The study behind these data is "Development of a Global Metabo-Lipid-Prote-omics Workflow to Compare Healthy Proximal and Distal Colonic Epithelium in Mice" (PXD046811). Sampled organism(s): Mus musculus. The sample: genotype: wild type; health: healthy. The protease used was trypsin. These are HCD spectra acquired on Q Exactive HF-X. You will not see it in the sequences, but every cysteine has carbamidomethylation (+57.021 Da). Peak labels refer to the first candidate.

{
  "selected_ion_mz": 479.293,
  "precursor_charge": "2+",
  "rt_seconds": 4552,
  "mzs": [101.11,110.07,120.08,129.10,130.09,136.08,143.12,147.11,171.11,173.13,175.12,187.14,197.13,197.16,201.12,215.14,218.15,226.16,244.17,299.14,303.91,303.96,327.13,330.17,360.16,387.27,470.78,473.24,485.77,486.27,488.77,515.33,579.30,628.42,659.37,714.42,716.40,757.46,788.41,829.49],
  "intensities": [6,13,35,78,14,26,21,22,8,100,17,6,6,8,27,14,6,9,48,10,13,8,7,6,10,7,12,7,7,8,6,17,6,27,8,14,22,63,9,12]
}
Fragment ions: 147.11 is y1, 244.17 is y2, 716.40 is y6, 829.49 is y7, 714.42 is b6, 129.10 is y1-H2O, 130.09 is y1-NH3, 226.16 is y2-H2O, 101.11 is a1, 470.78 is precursor-NH3++, 360.16 is LMD internal, 473.24 is LMDL internal
Proposed peptides: {"KLMDLLPK": 0.99}
Chemical formula: C44H80N10O11S | Calculated monoisotopic mass: 956.5729 Da | Explained intensity: 34% | Bonds covered: 4 of 7 | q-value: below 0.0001 | Observed mass: 956.571 Da | Order not fixed by the main ion series: M3-L6